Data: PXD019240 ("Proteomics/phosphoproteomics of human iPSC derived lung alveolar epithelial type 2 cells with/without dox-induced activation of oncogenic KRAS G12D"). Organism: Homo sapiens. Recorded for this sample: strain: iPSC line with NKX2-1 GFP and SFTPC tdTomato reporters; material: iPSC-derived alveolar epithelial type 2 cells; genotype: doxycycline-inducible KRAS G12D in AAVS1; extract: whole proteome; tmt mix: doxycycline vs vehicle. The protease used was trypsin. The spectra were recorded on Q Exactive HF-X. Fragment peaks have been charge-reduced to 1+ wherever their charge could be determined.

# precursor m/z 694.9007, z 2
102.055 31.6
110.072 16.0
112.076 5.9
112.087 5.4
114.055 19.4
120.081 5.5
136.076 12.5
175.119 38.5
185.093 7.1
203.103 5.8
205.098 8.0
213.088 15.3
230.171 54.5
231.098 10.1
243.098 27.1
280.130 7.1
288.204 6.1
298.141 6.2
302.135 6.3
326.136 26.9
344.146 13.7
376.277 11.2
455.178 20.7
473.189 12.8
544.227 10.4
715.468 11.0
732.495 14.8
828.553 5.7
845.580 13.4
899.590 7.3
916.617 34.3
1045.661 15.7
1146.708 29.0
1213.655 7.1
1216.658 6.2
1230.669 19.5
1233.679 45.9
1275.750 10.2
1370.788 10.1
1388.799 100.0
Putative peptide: (+42.01)-AETEALSK(+229.16)LR, 0.99
Modified residues: acetylation on the N-terminus and a TMT 6/10/11-plex tag on K8
Chemical formula: C57[13C]4H106N15[15N]O20
Calculated mass: 1387.7874 Da
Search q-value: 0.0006
Source protein: Protein HTATIP2 (HTATIP2, Q9BUP3)
Protein's organism: Homo sapiens
Precursor neutral mass: 1387.787 Da
Stretches of unproven order: S7-K8
Assignments: 175.119 -> y1+ | 288.204 -> y2+ | 732.495 -> y4+ | 845.580 -> y5+ | 916.617 -> y6+ | 1045.661 -> y7+ | 1146.708 -> y8+ | 1275.750 -> y9+ | 114.055 -> b1+ | 243.098 -> b2+ | 344.146 -> b3+ | 473.189 -> b4+ | 544.227 -> b5+ | 715.468 -> y4-NH3+ | 828.553 -> y5-NH3+ | 899.590 -> y6-NH3+ | 326.136 -> b3-H2O+ | 455.178 -> b4-H2O+ | 1388.799 -> precursor+ | 203.103 -> internal ET-CO | 213.088 -> internal ET-H2O | 231.098 -> internal ET | 302.135 -> internal TEA | 102.055 -> imm(E) | 112.087 -> imm(R-NH3) | 230.171 -> cleaved tag